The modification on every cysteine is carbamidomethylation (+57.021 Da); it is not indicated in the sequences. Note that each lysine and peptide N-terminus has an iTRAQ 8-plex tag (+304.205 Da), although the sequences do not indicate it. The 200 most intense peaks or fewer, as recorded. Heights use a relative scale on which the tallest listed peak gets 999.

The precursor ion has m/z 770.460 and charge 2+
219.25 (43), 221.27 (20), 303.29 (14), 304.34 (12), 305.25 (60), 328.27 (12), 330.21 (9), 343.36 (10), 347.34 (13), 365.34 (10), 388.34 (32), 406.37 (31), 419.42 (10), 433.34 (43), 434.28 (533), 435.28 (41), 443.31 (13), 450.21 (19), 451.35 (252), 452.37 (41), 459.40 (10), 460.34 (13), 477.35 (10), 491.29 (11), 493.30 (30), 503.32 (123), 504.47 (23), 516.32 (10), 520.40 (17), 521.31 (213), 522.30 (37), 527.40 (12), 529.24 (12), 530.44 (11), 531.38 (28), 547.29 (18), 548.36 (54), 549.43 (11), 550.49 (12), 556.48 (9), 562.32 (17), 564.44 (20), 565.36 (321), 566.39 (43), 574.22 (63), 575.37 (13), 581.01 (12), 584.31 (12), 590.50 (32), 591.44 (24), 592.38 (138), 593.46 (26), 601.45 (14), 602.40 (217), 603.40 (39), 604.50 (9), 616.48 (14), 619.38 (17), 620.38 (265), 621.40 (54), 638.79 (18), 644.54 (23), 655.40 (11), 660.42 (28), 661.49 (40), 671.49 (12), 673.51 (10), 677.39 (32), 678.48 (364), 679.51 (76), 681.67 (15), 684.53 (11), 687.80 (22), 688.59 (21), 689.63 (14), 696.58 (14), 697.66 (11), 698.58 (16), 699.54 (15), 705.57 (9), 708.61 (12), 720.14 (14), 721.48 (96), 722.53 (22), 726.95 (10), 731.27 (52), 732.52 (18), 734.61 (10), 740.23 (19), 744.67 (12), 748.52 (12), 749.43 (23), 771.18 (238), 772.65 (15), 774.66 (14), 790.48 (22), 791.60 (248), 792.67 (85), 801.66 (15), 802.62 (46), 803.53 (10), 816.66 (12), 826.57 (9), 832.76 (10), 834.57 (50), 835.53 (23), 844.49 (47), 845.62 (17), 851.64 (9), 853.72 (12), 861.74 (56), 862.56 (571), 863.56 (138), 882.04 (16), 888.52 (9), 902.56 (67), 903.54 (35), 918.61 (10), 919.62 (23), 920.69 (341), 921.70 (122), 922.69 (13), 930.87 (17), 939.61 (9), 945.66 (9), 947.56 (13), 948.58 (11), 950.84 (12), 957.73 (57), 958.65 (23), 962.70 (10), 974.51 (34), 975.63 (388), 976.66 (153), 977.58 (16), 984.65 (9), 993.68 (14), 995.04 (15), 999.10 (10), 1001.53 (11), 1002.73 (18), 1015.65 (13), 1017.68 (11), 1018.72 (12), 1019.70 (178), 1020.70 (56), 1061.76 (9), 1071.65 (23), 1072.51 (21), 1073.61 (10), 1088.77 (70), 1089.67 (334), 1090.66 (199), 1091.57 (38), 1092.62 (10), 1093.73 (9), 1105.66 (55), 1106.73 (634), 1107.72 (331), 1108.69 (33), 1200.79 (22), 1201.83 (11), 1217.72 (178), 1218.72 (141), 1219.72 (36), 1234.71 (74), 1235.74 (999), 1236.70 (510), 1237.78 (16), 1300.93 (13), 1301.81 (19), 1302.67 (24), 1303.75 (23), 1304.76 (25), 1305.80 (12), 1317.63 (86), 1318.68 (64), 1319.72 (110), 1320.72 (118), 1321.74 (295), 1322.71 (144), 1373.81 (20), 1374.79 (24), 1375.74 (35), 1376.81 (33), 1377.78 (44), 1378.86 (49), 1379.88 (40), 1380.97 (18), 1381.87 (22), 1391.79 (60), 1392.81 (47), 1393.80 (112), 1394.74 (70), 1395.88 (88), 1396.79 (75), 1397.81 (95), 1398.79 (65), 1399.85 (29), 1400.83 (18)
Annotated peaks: 451.35 -> y1; 565.36 -> y2; 678.48 -> y3; 791.60 -> y4; 920.69 -> y5; 1019.70 -> y6; 1106.73 -> y7; 434.28 -> b1; 521.31 -> b2; 620.38 -> b3; 749.43 -> b4; 862.56 -> b5; 975.63 -> b6; 1089.67 -> b7; 433.34 -> y1-H2O; 548.36 -> y2-NH3; 661.49 -> y3-NH3; 902.56 -> y5-H2O; 1088.77 -> y7-H2O; 503.32 -> b2-H2O; 602.40 -> b3-H2O; 844.49 -> b5-H2O; 1071.65 -> b7-H2O; 406.37 -> a1; 493.30 -> a2; 592.38 -> a3; 721.48 -> a4; 834.57 -> a5; 435.28 -> b1 isotope; 452.37 -> y1 isotope; 504.47 -> b2-H2O isotope; 522.30 -> b2 isotope; 549.43 -> y2-NH3 isotope; 566.39 -> y2 isotope; 621.40 -> b3 isotope; 679.51 -> y3 isotope; 792.67 -> y4 isotope; 845.62 -> b5-H2O isotope; 863.56 -> b5 isotope; 921.70 -> y5 isotope; 976.66 -> b6 isotope; 1020.70 -> y6 isotope; 1090.66 -> b7 isotope; 1107.72 -> y7 isotope
Proposed peptides:
1. ESVEIINK, high, 99%
Modifications: only the fixed ones
Chemical formula: C54[13C]14H118N16[15N]2O21
Calculated mass: 1538.9129 Da
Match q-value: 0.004
Protein: Ornithine aminotransferase, mitochondrial (Oat, P04182)
Neutral mass: 1538.905 Da

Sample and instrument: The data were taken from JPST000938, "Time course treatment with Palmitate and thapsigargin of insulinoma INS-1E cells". The sample was prepared from Rattus rattus. Sample conditions: material: INS-1E insulinoma cells; strain: INS-1E. The digest was prepared with trypsin. Spectra were acquired by CID fragmentation; the instrument was LTQ Orbitrap Velos. Expect fragment mass errors of up to 0.5 m/z.